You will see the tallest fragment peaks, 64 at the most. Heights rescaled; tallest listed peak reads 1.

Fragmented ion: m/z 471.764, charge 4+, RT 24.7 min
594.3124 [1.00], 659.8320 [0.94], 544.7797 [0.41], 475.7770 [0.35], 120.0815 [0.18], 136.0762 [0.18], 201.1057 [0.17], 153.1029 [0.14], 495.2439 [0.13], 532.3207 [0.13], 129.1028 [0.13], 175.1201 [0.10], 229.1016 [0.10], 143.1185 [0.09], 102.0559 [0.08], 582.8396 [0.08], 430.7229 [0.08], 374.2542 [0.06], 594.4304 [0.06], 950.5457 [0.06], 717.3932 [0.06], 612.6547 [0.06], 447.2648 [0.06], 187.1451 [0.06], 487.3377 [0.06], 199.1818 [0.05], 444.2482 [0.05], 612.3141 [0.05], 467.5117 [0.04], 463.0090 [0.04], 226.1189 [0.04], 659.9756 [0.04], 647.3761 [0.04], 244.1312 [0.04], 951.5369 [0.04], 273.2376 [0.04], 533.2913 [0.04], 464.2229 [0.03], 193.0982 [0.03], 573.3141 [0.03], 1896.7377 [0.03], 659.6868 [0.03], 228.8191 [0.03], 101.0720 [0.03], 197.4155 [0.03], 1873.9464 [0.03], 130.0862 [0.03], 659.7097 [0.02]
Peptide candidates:
1) DKSIFETIGYDKLAKR 0.98
PTMs: none
Elemental formula: C85H138N22O26
Theoretical neutral mass: 1883.0153 Da
Explained intensity: 28%
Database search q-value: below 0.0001
From protein: DUF362 domain-containing protein (DEACI_1875, A0A8S0WFN9)
Order not fixed by the main ion series: D1-K2, S3-I4, F5-E6, Y10-K12, A14-K15
Ion assignments: 102.0559 = immonium E, 120.0815 = immonium F, 136.0762 = immonium Y, 175.1201 = y1, 226.1189 = b2-H2O, 244.1312 = b2, 374.2542 = y3, 444.2482 = b4, 447.2648 = y7++, 467.5117 = parent-NH3++++, 475.7770 = y8++, 487.3377 = y4, 532.3207 = y9++, 573.3141 = b5-H2O, 582.8396 = y10++, 950.5457 = y8

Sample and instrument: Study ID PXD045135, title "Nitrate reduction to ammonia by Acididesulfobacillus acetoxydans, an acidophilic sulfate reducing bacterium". Sample source (organism): Acididesulfobacillus acetoxydans. The sample: strain: DSM 29876; material: cells; medium: anoxic basal medium with glycerol and yeast extract; time: mid-exponential phase; treatment: nitrate as electron acceptor (20 mM nitrate). Protease: trypsin. Instrument used: Orbitrap Exploris 480. Fragmentation used: HCD.